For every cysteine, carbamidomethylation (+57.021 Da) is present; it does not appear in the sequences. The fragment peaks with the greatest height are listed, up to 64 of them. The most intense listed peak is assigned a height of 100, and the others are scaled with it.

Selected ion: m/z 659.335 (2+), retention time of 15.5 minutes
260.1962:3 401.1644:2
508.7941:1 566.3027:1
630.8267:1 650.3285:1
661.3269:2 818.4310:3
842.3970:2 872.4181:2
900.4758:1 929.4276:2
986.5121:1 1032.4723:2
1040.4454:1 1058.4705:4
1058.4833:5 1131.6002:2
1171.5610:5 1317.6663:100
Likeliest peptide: GEDVVRGESELK (99%)
Modifications: none
Chemical formula: C54H92N16O22
Bond coverage: 9 of 11
Protein's organism: Brucella abortus
Neutral mass: 1316.655 Da
Stretches of unproven order: R6-E8
Annotated peaks: 260.1962 = y2, 401.1644 = b4, 508.7941 = y9 2+, 566.3027 = y10 2+, 630.8267 = y11 2+, 650.3285 = precursor-H2O 2+, 818.4310 = y7, 842.3970 = b8, 900.4758 = y8-NH3, 929.4276 = b9, 1040.4454 = b10-H2O, 1058.4705 = b10, 1131.6002 = y10, 1171.5610 = b11, 1317.6663 = precursor

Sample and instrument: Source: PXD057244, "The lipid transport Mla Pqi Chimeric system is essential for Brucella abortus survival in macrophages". Sample from Brucella abortus. Experimental condition: material: cell lysate; extract: Strep-tag affinity pull-down of MpcA (MagStrep XT beads). The digestion used trypsin. The measurements were made on timsTOF Pro.